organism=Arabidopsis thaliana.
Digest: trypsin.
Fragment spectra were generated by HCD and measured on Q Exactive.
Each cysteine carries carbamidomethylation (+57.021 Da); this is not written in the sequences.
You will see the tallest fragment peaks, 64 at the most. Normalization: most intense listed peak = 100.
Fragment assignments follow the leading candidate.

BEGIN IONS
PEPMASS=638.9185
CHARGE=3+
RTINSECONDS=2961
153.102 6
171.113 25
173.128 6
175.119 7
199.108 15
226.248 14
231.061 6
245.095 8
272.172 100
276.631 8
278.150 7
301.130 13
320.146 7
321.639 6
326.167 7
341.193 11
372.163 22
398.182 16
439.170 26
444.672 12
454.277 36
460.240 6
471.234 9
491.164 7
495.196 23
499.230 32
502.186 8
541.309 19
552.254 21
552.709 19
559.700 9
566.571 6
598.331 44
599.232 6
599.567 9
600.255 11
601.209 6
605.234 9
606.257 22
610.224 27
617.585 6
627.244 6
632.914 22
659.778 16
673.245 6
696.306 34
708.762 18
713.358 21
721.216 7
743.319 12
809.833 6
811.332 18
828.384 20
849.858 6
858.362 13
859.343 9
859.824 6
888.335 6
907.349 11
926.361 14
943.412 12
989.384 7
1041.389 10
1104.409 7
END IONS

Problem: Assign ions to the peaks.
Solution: 175.119 (y1 +R); 272.172 (y2 +P); 439.170 (y3 +S[Phospho]); 552.254 (y4 +L); 276.631 (y4^2); 320.146 (y5^2 +S); 696.306 (y6 +G); 811.332 (y7 +D); 926.361 (y8 +D); 1041.389 (y9 +D); 708.762 (y12^2 +PM[Oxidation]M); 907.349 (y15^2 +PYH); 605.234 (y15^3); 199.108 (b2 +TP); 499.230 (b4 +YH); 743.319 (b6 +PM[Oxidation]); 372.163 (b6^2); 989.384 (b8 +MD); 495.196 (b8^2); 1104.409 (b9 +D); 552.709 (b9^2); 610.224 (b10^2 +D); 341.193 (y3-H3PO4); 454.277 (y4-H3PO4); 541.309 (y5-H3PO4); 598.331 (y6-H3PO4); 713.358 (y7-H3PO4); 828.384 (y8-H3PO4); 943.412 (y9-H3PO4); 659.778 (y12-H3PO4^2); 809.833 (y14-H3PO4^2); 858.362 (y15-H3PO4^2); 673.245 (b12-H2O^2); 171.113 (a2); 471.234 (a4); 606.257 (precursor-H3PO4^3); 617.585 (precursor-CH4SO^3); 632.914 (precursor-H2O^3); 231.061 (int(DD)); 245.095 (int(PM[Oxidation])); 301.130 (int(YH)); 398.182 (int(PYH)); 491.164 (int(PM[Oxidation]MD)); 721.216 (int(PM[Oxidation]MDDD))

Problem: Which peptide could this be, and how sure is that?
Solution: TPYHPM[Oxidation]MDDDGSLS[Phospho]PR, 0.98